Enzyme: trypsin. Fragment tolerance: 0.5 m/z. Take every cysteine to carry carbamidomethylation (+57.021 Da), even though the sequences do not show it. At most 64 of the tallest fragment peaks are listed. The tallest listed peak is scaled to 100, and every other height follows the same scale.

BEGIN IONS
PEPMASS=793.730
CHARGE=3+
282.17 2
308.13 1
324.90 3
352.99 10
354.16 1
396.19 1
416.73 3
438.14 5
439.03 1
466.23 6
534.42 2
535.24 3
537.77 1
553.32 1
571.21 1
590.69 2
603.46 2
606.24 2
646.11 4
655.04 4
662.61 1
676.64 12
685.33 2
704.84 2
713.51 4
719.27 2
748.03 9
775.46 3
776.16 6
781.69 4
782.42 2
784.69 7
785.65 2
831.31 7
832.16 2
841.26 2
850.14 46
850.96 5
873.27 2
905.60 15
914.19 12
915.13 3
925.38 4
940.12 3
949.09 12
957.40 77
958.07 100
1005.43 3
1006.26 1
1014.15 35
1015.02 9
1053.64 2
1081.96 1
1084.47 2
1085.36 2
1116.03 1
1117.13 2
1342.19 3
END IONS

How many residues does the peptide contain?
Its length is 22 residues.

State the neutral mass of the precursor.
It comes to 2378.168 Da, via (m/z − 1.00728) × 3.

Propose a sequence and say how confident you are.
[Gln->pyro-Glu]-QIGAISQGM[Oxidation]SVQLHVPYSEHAK [confident, 99%]

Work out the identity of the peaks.
352.99 [b4] | 354.16 [b4 iso1] | 535.24 [b6-H2O] | 655.04 [y11++] | 676.64 [y18+++] | 719.27 [y20+++] | 748.03 [y13++] | 831.31 [y7] | 832.16 [y7 iso1] | 850.14 [y15++] | 914.19 [y16++] | 957.40 [y17++] | 1014.15 [y18++]

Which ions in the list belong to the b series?
b4.

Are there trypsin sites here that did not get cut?
No site was missed.

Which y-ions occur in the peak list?
y7, y11, y13, y15, y16, y17, y18 and y20.